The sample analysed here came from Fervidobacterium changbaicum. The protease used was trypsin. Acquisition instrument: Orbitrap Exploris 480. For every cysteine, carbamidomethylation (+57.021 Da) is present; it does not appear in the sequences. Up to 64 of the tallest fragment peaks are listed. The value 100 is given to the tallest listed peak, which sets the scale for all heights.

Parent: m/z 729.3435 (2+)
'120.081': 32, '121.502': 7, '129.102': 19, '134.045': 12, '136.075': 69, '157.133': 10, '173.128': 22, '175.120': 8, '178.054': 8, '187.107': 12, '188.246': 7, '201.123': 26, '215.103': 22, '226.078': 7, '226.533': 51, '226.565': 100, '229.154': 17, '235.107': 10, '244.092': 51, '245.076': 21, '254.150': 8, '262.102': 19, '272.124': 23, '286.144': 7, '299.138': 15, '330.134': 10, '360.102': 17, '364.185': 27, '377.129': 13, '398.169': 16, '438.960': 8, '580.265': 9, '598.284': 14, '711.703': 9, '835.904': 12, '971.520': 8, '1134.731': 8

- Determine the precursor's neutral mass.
  First m/z − 1.00728, then × 2: 1456.672 Da.

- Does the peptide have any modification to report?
  No.

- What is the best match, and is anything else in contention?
  SLYYAIGVDVDQD
Confidence: firm, 99%

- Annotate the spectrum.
  134.045 [y1] | 136.075 [Y immonium] | 173.128 [a2] | 187.107 [internal VD-CO] | 201.123 [b2] | 215.103 [internal VD] | 235.107 [internal YA] | 244.092 [y2-H2O] | 245.076 [y2-NH3] | 262.102 [y2] | 272.124 [internal GVD] | 360.102 [y3-NH3] | 364.185 [b3] | 377.129 [y3] | 398.169 [internal YYA] | 598.284 [b5]

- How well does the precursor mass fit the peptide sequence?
  The error is +0.2 ppm, given a calculated m/z of 729.3434.

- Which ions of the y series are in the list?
  y1, y2 and y3.